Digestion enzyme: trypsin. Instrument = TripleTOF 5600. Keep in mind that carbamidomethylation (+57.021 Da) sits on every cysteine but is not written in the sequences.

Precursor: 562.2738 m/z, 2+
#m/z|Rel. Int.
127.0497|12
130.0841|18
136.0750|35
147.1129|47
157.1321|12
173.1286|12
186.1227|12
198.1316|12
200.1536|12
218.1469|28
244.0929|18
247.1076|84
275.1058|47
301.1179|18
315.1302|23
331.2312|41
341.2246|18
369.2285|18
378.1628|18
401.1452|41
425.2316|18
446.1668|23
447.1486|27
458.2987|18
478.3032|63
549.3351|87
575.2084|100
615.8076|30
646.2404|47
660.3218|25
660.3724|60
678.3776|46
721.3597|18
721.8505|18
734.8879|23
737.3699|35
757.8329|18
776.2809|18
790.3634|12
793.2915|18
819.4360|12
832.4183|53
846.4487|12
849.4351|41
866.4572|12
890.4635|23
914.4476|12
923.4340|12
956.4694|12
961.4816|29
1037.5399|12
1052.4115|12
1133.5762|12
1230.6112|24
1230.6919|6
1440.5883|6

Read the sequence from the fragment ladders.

The 2+ precursor ion, m/z 562.2738, has neutral mass 1122.533 Da.

The y-ion series, read from the C-terminus, with a start of 19.018 (water plus a proton):
y1 147.1129: +128.0951 = K
y2 218.1469: +71.0340 = A
y3 331.2312: +113.0843 = L/I
y4 478.3032: +147.0720 = F
y5 549.3351: +71.0319 = A
y6 678.3776: +129.0425 = E
y8 849.4351: +171.0575 = a gap, perhaps G + N
From the last y ion to the whole peptide (MH+): 274.11 = maybe H + H

b series, N-terminal end first, starting from the mass of a proton (1.007):
b2 275.1058: +274.0985 = maybe H + H
b4 446.1668: +171.0610 = a gap, perhaps G + N
b5 575.2084: +129.0416 = E
b6 646.2404: +71.0320 = A

These singly charged ions give only part of the sequence: {274.0985}{171.0610}EAFLAK. L stands for leucine or isoleucine, which have the same mass.

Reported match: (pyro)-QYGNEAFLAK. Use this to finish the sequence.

274.0985 Da is (pyro)-QY, whose residues add up to 274.095.
171.0610 Da is GN, whose residues add up to 171.064.
Its calculated mass is 1122.535 Da, and the precursor gives 1122.533.

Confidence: 99%
Fragment ions:
  147.1129 y1
  218.1469 y2
  331.2312 y3
  478.3032 y4
  549.3351 y5
  678.3776 y6
  849.4351 y8
  425.2316 y8 2+
  275.1058 b2
  446.1668 b4
  575.2084 b5
  646.2404 b6
  130.0841 y1-NH3
  660.3724 y6-H2O
  832.4183 y8-NH3
  776.2809 b7-NH3
  247.1076 a2
  244.0929 internal NE
  315.1302 internal NEA
  136.0750 Imm-Y